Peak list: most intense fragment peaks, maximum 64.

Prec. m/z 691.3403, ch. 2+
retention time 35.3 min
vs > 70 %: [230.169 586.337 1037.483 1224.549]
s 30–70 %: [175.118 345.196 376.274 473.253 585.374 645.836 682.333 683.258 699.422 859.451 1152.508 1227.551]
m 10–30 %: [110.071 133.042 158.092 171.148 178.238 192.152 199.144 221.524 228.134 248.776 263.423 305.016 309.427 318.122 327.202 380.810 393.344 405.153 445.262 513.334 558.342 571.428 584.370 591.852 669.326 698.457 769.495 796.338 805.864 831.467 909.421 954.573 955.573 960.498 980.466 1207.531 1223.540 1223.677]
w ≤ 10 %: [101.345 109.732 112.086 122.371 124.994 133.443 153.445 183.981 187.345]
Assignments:
  175.118 y1
  683.258 y5
  796.338 y6
  909.421 y7
  980.466 y8
  1037.483 y9
  345.196 b1
  473.253 b3
  586.337 b4
  699.422 b5
  859.451 b6
  960.498 b7
  158.092 y1-NH3
  318.122 y2-NH3
  405.153 y3-NH3
  445.262 a3
  558.342 a4
  682.333 prec-H2O++
  112.086 Imm-R-NH3
  133.042 Imm-C(cam)
  230.169 whole tag
Call: [TMT6plex]-DGALIC[Carbamidomethyl]TSC[Carbamidomethyl]R, 99%
Modified residues: a TMT 6/10/11-plex tag on the N-terminus, carbamidomethylation on C6 and carbamidomethylation on C9; Elemental formula: C52[13C]4H97N16[15N]O19S2; Cleavages seen: 8 of 9; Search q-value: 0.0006; Taxon: Felis catus; Observed mass: 1380.666 Da

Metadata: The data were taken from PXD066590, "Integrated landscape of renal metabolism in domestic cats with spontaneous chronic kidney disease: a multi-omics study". This sample is of Felis catus origin. Conditions of this sample: material: kidney cortex. Proteolysis: trypsin. The instrument in this experiment was Orbitrap Fusion Lumos.